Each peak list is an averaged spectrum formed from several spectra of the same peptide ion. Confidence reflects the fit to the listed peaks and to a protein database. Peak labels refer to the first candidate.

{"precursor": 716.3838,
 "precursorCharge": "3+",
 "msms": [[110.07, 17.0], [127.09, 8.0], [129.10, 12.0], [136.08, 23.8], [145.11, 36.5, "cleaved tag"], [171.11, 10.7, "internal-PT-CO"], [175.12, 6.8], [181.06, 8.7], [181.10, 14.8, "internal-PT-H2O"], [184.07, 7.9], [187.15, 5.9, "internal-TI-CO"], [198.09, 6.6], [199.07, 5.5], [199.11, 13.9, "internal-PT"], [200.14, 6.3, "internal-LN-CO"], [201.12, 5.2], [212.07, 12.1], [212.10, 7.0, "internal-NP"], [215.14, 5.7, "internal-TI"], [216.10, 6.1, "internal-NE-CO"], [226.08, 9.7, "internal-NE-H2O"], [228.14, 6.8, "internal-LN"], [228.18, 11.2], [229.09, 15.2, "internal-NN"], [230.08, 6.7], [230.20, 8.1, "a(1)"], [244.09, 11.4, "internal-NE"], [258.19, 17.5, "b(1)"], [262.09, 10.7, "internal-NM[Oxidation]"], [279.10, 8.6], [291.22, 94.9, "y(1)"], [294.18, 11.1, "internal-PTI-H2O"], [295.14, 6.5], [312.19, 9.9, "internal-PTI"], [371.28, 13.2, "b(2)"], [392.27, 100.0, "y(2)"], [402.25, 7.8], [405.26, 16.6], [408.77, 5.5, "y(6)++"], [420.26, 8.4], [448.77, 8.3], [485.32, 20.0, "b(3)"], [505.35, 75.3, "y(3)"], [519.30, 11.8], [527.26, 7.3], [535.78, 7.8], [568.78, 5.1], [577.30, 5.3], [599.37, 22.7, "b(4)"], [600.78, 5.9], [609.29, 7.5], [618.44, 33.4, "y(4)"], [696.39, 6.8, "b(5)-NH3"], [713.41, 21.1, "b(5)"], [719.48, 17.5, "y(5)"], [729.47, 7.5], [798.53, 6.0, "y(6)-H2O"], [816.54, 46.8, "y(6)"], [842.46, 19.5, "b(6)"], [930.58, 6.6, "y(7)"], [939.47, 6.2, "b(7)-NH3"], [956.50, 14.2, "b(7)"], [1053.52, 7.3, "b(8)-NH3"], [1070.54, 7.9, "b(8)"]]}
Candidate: [iTRAQ4plex]-ILNNNENNM[Oxidation]NPTIITK[iTRAQ4plex] (0.99)
Mods: an iTRAQ 4-plex tag on the N-terminus, oxidation on M9 and an iTRAQ 4-plex tag on K16
Backbone bonds with an ion: 15 of 15
Stretches of unproven order: none

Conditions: Source species: Plasmodium falciparum. Fragmentation type: HCD.